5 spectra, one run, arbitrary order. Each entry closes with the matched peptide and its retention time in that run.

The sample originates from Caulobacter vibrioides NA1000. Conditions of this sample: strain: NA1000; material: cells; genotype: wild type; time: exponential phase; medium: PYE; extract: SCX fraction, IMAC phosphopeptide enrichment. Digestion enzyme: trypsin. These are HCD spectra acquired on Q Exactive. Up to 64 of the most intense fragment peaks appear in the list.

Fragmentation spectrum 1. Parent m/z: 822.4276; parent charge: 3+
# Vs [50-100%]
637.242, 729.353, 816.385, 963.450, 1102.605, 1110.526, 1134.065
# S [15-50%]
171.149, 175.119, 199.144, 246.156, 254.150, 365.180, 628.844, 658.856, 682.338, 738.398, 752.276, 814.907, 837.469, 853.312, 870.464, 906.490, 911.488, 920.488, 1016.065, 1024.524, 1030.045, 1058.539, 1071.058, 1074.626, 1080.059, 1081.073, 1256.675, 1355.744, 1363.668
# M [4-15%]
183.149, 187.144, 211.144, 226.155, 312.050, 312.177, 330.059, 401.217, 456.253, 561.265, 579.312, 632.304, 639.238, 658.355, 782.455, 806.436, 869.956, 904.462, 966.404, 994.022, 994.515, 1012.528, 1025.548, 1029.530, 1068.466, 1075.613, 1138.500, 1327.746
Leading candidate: VVGYYRVPPAPGVFFSPAQEER [secure]
Annotated peaks:
175.12,y1
561.27,y4
632.30,y5
729.35,y6
365.18,y6++
816.39,y7
963.45,y8
1110.53,y9
1363.67,y12
682.34,y12++
814.91,y15++
1134.07,y20++
199.14,b2
738.40,b6
837.47,b7
1102.61,b10
1256.68,b12
628.84,b12++
1355.74,b13
401.22,b4-H2O
171.15,a2
1327.75,a13
254.15,int(PGV)
Eluted at 26.7 min

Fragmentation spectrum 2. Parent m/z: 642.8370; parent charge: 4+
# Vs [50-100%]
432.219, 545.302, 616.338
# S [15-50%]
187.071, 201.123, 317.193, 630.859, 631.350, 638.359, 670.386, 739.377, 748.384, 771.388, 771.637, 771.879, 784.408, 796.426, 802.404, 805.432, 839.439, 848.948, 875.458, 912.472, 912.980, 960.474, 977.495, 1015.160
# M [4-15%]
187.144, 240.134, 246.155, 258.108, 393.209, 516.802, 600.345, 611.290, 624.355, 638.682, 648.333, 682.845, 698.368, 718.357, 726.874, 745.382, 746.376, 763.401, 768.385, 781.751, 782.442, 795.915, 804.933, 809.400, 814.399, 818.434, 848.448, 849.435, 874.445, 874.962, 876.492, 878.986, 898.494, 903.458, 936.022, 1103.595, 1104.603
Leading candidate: LSGYPLHVVHQYTISAGEALDAAR [secure]
Annotated peaks:
246.16,y2
317.19,y3
432.22,y4
545.30,y5
616.34,y6
745.38,y7
802.40,y8
960.47,y10
201.12,b2
631.35,b6
1103.60,b10
748.38,b13++
804.93,b14++
848.45,b15++
912.47,b17++
240.13,b3-H2O
739.38,b13-H2O++
795.92,b14-H2O++
839.44,b15-H2O++
874.96,b16-H2O++
875.46,b16-NH3++
903.46,b17-H2O++
187.07,int(GE)
258.11,int(AGE)
805.43,b14++ M+1
912.98,b17++ M+1
1104.60,b10 M+1
Eluted at 26.6 min

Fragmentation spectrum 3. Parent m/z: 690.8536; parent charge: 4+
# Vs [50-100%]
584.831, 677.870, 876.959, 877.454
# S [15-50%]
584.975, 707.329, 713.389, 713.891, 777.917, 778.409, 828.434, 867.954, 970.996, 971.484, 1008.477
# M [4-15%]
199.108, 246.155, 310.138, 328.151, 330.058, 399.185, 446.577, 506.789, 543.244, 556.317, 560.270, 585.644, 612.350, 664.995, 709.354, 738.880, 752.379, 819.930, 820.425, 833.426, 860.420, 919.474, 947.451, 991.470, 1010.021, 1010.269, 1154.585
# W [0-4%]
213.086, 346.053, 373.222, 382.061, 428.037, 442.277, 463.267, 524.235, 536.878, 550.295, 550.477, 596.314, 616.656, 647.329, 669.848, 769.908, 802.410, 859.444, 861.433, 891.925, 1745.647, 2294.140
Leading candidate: KTDTNFLGMPTEAWGVSNNVRPGLR [secure]
Annotated peaks:
442.28,y4
463.27,y8++
506.79,y9++
556.32,y10++
584.83,y11++
677.87,y12++
713.39,y13++
777.92,y14++
828.43,y15++
876.96,y16++
584.98,y16+++
971.00,y18++
560.27,b5
707.33,b6
820.43,b7
877.45,b8
1008.48,b9
819.93,y15-NH3++
867.95,y16-H2O++
328.15,b3-NH3
543.24,b5-NH3
802.41,b7-H2O
859.44,b8-H2O
860.42,b8-NH3
991.47,b9-NH3
199.11,int(PT)
399.19,int(PTEA)
713.89,y13++ M+1
Eluted at 26.7 min

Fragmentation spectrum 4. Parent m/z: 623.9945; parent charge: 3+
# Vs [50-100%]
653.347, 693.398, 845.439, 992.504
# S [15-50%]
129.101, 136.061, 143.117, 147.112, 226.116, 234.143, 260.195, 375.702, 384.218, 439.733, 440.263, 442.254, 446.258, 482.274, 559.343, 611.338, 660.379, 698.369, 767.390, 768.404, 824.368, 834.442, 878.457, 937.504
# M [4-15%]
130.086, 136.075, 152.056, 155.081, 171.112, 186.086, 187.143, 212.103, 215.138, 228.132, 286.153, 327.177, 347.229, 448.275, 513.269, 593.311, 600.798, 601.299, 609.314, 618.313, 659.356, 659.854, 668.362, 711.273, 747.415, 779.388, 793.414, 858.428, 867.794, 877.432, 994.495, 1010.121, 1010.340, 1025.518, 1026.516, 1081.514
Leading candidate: VWRPNPQFFSYTLSK [secure]
Annotated peaks:
147.11,y1
234.14,y2
347.23,y3
448.28,y4
611.34,y5
698.37,y6
845.44,y7
992.50,y8
609.31,y10++
286.15,b2
442.25,b3
653.35,b5
327.18,b5++
375.70,b6++
878.46,b7
439.73,b7++
1025.52,b8
513.27,b8++
129.10,y1-H2O
130.09,y1-NH3
600.80,y10-NH3++
877.43,y14-NH3++
618.31,parent-NH3+++
187.14,int(TL-CO)
212.10,int(PN)
215.14,int(TL)
226.12,int(PQ)
136.08,Imm-Y
601.30,y10-NH3++ M+1
1026.52,b8 M+1
Eluted at 27.3 min

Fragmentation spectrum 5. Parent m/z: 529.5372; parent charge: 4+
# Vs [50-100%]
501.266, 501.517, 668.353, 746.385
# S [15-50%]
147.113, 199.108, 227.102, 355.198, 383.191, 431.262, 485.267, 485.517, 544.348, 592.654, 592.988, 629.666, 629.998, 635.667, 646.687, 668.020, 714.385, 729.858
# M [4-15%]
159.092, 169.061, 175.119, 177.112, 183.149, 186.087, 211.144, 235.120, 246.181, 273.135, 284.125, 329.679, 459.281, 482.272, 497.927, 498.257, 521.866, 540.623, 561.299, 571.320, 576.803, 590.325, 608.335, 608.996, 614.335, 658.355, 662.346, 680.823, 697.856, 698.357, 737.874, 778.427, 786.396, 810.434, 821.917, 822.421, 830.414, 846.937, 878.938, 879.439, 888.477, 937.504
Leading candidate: LPEGVKPAM(+15.99)DRDFVIANVK [secure]
Annotated peaks:
147.11,y1
246.18,y2
431.26,y4
544.35,y5
662.35,y11++
697.86,y12++
746.39,y13++
497.93,y13+++
810.43,y14++
540.62,y14+++
888.48,y16++
592.65,y16+++
635.67,y17+++
668.02,y18+++
501.27,y18++++
211.14,b2
786.40,b14++
714.39,y13-CH4SO++
737.87,y13-NH3++
183.15,a2
284.13,int(PEG)
383.19,int(PEGV)
501.52,y18++++ M+1
592.99,y16+++ M+1
668.35,y18+++ M+1
698.36,y12++ M+1
Eluted at 20.9 min